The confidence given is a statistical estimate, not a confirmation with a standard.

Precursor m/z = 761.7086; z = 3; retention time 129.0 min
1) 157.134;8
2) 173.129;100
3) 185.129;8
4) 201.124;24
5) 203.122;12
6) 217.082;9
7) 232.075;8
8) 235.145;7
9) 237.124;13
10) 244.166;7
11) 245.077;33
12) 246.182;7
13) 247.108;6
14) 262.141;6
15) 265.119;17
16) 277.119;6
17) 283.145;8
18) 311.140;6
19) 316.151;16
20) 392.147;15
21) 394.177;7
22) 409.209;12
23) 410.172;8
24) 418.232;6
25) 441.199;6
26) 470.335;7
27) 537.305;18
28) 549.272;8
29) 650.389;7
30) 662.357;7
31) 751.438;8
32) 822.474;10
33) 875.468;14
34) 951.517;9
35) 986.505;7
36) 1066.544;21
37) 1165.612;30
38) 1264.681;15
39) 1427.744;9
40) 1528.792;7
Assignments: 262.141 is y2 +DK, 409.209 is y3 +F, 537.305 is y4 +K, 650.389 is y5 +I, 751.438 is y6 +T, 822.474 is y7 +A, 951.517 is y8 +E, 1066.544 is y9 +D, 1165.612 is y10 +V, 1264.681 is y11 +V, 1427.744 is y12 +Y, 1528.792 is y13 +T, 201.124 is b2 +SL, 316.151 is b3 +D, 173.129 is a2, 217.082 is int. DE-CO, 237.124 is int. YT-CO, 245.077 is int. DE, 247.108 is int. YT-H2O, 265.119 is int. YT, 277.119 is int. EF, 283.145 is int. FY-CO, 311.140 is int. FY, 392.147 is int. DEF
Possible peptides:
- SLDEFYTYVVDEATIKFDK 99%
Modifications: none | Chemical formula: C106H155N21O35 | Theoretical neutral mass: 2282.0994 Da | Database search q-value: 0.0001 | Source protein: Threonine--tRNA ligase (thrS, D5RAL9) | Residues: 619-637 | Protein's organism: Fusobacterium nucleatum

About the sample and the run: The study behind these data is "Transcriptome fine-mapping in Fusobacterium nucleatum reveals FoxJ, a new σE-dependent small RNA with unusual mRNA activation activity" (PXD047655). In terms of species, the sample is from Fusobacterium nucleatum subsp. nucleatum ATCC 23726. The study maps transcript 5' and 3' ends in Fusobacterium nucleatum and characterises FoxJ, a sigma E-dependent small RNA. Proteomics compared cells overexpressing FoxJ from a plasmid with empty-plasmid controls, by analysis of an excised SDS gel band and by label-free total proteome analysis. Conditions of this sample: strain: ATCC 23726; material: cells; genome: NZ_CP028109.1. For digestion, trypsin was used. Precursors were fragmented using HCD; instrument: Orbitrap Fusion.